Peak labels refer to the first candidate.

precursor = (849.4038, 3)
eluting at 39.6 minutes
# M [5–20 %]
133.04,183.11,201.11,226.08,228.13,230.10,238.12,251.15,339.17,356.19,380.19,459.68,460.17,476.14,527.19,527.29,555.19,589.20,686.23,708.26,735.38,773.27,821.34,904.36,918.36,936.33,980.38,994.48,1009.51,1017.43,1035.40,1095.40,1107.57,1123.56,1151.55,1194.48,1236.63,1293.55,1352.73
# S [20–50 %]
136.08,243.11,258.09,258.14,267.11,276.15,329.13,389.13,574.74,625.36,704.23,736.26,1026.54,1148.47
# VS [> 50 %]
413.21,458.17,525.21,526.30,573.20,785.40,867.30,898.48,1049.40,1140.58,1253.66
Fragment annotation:
imm C(cam)	133.04
imm Y	136.08
a2	201.11
internal LN	228.13
internal PC[+57.0215]-CO	230.10
internal NQ	243.11
internal LH	251.15
internal PC[+57.0215]	258.09
y2-H2O	258.14
internal HE	267.11
y2	276.15
internal PC[+57.0215]A	329.13
internal LNQ	356.19
internal LHE	380.19
b3	389.13
y3	413.21
internal PC[+57.0215]AE	458.17
b4	460.17
internal C[+57.0215]AED	476.14
y4	526.30
internal PC[+57.0215]AED	573.20
y5	625.36
b6-H2O	686.23
b6	704.23
internal PC[+57.0215]AEDY	736.26
y6	785.40
b7	867.30
y7	898.48
b8	980.38
y8-NH3	1009.51
y8	1026.54
b9	1095.40
y9-NH3	1123.56
y9	1140.58
b10	1194.48
y10-NH3	1236.63
y10	1253.66
b11	1293.55
y11	1352.73
Likeliest peptide: MPC[+57.0215]AEDYLS[+27.9949]VVLNQLC[+57.0215]VLHEK
Confidence: more likely than not, 80%
Other contenders: something unlisted - less likely, 20%

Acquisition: Taxon: Homo sapiens. Protease for the digest: trypsin. Instrument used: Q Exactive HF. Fragmentation used: HCD.